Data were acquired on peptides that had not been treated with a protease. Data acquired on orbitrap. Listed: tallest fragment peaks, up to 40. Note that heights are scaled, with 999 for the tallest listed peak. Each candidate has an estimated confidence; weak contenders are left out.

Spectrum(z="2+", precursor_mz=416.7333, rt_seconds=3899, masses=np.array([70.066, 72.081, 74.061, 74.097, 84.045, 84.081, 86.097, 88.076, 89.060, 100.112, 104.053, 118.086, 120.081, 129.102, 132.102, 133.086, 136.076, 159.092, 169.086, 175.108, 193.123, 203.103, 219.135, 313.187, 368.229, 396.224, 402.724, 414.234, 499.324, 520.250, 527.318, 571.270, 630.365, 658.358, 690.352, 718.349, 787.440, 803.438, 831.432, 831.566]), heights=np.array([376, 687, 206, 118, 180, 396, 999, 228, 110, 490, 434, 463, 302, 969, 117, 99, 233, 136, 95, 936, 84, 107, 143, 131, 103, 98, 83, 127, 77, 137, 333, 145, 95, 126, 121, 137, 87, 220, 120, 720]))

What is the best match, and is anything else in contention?
1. KLGDIMGV, secure

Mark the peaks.
72.081  V immonium
84.081  K-NH3 immonium
86.097  L/I immonium
104.053  M immonium
118.086  y_1
175.108  y_2
396.224  b_4-H2O
414.234  b_4
499.324  a_5
527.318  b_5
630.365  a_6
658.358  b_6